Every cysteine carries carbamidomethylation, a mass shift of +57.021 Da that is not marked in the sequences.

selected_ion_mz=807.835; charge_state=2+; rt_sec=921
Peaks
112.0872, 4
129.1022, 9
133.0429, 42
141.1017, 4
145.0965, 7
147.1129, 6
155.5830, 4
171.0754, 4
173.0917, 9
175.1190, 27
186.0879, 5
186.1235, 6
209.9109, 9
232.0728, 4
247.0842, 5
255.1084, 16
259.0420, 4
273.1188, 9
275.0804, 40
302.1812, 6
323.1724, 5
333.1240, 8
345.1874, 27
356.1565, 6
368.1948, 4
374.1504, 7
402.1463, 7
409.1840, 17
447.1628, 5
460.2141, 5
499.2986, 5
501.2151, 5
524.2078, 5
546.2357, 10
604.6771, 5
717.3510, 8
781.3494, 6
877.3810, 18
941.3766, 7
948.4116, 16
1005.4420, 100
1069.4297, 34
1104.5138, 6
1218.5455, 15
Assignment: TACNVGACSAVDSM(+15.99)R, probability 99%
Modifications: oxidation on M14; Taxon: Phaeodactylum tricornutum; Order not shown by the fragments: T1-A2, G6-A7, S9-V11, S13-M14
Annotation: immonium R-NH3 112.0872 | immonium C(cam) 133.0429 | a2 145.0965 | b2 173.0917 | y1 175.1190 | b3 333.1240 | y3-CH4SO 345.1874 | int CNV 374.1504 | y3 409.1840 | b4 447.1628 | y4-CH4SO 460.2141 | y4 524.2078 | b5 546.2357 | y7-CH4SO 717.3510 | y7 781.3494 | y8-CH4SO 877.3810 | y8 941.3766 | y9-CH4SO 948.4116 | y10-CH4SO 1005.4420 | y10 1069.4297 | y11-CH4SO 1104.5138 | y12-CH4SO 1218.5455

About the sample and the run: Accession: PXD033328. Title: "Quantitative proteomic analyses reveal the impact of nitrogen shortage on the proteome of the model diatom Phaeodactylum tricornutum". Sample origin: Phaeodactylum tricornutum. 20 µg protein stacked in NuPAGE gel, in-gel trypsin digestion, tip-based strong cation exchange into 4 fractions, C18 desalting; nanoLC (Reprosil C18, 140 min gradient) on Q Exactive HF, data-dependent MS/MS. The sample: strain: Pt1 CCMP2561; material: cells; time: 7 days. Protease used: trypsin. Spectra were recorded on Q Exactive HF using HCD fragmentation.